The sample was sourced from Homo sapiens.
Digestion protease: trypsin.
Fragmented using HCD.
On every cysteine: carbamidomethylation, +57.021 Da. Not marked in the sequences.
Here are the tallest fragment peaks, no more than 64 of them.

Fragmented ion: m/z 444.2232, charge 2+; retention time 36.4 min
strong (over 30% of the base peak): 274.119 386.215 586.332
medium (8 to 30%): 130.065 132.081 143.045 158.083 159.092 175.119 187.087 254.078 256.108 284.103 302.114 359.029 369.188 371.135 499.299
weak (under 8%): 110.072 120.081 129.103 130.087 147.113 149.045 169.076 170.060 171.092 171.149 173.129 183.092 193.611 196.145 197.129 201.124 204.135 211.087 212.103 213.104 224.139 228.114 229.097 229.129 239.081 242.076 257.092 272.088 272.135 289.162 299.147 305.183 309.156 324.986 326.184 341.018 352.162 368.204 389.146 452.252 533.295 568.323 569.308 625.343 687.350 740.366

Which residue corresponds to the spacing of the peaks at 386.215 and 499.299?
The distance between the peaks is 113.084, which fits the residue mass of leucine or isoleucine (L/I), 113.084.

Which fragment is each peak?
159.09 imm W, 173.13 internal SL-CO, 175.12 y1, 201.12 internal SL, 212.10 internal PN, 272.14 y2-NH3, 274.12 a2, 284.10 b2-H2O, 289.16 y2, 302.11 b2, 368.20 y3-H2O, 369.19 y3-NH3, 371.14 b3-H2O, 386.22 y3, 389.15 b3, 499.30 y4, 568.32 y5-H2O, 569.31 y5-NH3, 586.33 y5

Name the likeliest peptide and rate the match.
N(deam)WSLPNR
Match confidence: 0.99